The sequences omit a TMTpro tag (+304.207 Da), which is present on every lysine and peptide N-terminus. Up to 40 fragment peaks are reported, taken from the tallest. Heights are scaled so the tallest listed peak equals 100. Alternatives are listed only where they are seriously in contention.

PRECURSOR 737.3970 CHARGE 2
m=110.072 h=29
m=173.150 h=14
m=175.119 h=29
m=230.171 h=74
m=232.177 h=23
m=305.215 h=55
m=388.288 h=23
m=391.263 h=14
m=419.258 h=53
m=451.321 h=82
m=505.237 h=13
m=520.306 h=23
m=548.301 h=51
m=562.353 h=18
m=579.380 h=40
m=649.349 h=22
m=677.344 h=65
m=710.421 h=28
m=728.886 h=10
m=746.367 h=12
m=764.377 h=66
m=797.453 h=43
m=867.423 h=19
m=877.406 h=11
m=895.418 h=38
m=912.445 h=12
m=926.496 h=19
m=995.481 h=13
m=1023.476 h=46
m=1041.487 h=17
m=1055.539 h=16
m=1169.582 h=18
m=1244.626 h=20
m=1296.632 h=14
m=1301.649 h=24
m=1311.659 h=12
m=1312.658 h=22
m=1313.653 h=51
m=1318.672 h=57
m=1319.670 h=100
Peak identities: 305.215 (cleaved tag); 391.263 (a1); 419.258 (b1); 451.321 (y1); 520.306 (a2); 548.301 (b2); 562.353 (y2-NH3); 579.380 (y2); 649.349 (a3); 677.344 (b3); 710.421 (y3); 728.886 (parent-NH3(2+)); 746.367 (b4-H2O); 764.377 (b4); 797.453 (y4); 867.423 (a5); 877.406 (b5-H2O); 895.418 (b5); 926.496 (y5); 995.481 (a6); 1023.476 (b6); 1055.539 (y6)
Proposed peptide: NEESMQK
P(correct): 0.99
Monoisotopic mass: 1472.7790 Da
Precursor error: +0.3 ppm
Share of listed intensity explained: 57%
Bond coverage: 6 of 6
Species: Mus musculus
Residues whose order the peaks leave open: none

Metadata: Biological source: Mus musculus. The study examines how protein solubility changes in mouse liver with age, profiling soluble and insoluble (insolubilome) protein fractions. Liver tissue fractions from mice of different ages were TMT 18-plex labelled, pooled and fractionated, so each run holds all conditions. Liver fractions run on short gels, in-gel trypsin digestion, TMT 18-plex labelling, pooled, basic pH reverse-phase offline fractionation, nano C18 acidic LC-MS/MS (90 min) in data-dependent HCD mode. Recorded for this sample: run type: fraction series; material: liver; fraction: 22. Protein digestion was performed with trypsin. The instrument was Orbitrap Exploris 480, and the fragmentation method was HCD.